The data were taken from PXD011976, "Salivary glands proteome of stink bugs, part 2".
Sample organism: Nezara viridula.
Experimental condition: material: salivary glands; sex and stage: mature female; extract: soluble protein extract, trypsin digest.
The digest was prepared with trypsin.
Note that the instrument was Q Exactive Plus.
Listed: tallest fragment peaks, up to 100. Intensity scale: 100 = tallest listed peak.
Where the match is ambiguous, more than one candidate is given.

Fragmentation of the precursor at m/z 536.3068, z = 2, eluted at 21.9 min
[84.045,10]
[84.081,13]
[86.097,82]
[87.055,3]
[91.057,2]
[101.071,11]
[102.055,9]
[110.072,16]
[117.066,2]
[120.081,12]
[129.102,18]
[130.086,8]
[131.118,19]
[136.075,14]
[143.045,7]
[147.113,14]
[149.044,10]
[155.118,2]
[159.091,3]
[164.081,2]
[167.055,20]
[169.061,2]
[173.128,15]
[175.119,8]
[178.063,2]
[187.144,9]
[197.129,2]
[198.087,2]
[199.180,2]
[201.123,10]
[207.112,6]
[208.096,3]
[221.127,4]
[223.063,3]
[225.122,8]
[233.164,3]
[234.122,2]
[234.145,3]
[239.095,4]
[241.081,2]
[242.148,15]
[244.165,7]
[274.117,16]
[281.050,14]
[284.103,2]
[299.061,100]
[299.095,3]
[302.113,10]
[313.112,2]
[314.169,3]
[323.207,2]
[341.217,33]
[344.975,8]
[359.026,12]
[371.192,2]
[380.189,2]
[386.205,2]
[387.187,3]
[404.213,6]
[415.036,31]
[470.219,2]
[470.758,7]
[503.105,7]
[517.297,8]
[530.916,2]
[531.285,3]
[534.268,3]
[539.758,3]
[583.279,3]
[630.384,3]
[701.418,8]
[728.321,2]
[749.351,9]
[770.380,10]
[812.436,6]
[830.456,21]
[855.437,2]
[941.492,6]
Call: LQEALIQEK 99%
Modifications: none | Monoisotopic mass: 1070.5972 Da | Precursor error: +1.7 ppm | Matched intensity: 35% | Bonds covered: 6 of 8 | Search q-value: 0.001 | Precursor neutral mass: 1070.599 Da | Residues the ladder does not order: L1-Q2, Q7-E8
What each peak is: immonium E-18 (84.045) | immonium K-17 (84.081) | immonium L/I (86.097) | immonium Q (101.071) | immonium E (102.055) | y1-18 (129.102) | y1-17 (130.086) | y1 (147.113) | b2-17 (225.122) | b2 (242.148) | int EAL (314.169) | b3 (371.192) | y3-18 (386.205) | y3-17 (387.187) | y3 (404.213) | y8-18^2 (470.758) | y4 (517.297) | y5 (630.384) | y6 (701.418) | y7 (830.456) | y8-17 (941.492)